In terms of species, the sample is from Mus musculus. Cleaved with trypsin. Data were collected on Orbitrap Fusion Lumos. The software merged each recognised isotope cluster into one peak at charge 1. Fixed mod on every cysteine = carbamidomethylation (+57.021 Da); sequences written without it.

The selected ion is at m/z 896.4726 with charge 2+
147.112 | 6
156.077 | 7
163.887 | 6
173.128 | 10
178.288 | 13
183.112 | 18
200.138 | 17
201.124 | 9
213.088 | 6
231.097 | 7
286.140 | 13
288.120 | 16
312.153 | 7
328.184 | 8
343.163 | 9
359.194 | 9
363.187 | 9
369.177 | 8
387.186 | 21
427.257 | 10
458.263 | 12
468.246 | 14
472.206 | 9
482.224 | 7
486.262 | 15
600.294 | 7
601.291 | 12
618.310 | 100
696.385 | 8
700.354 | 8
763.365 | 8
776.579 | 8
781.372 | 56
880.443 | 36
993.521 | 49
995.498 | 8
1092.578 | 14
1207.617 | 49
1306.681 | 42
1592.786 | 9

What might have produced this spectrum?
VTEGVVDVIVYPSATDK (confidence 99%)

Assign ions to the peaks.
147.112 = y1+, 363.187 = y3+, 618.310 = y6+, 781.372 = y7+, 880.443 = y8+, 993.521 = y9+, 1092.578 = y10+, 1207.617 = y11+, 1306.681 = y12+, 201.124 = b2+, 387.186 = b4+, 486.262 = b5+, 700.354 = b7+, 600.294 = y6-H2O+, 601.291 = y6-NH3+, 763.365 = y7-H2O+, 183.112 = b2-H2O+, 312.153 = b3-H2O+, 369.177 = b4-H2O+, 468.246 = b5-H2O+, 173.128 = a2+, 359.194 = a4+, 458.263 = a5+, 213.088 = TE-H2O internal, 231.097 = TE internal, 286.140 = EGV internal, 288.120 = TEG internal, 328.184 = DVI internal, 427.257 = VDVI internal, 472.206 = PSATD internal

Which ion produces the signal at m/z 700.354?
The signal at m/z 700.354 is annotated b7+: the first 7 residues (VTEGVVD), charge 1+.

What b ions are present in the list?
b2, b4, b5 and b7.

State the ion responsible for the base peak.
The ion y6+ gives the peak at m/z 618.310; it corresponds to the last 6 residues (PSATDK), charge 1+.

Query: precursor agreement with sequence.
The calculated m/z comes out at 896.4724, for an error of +0.3 ppm.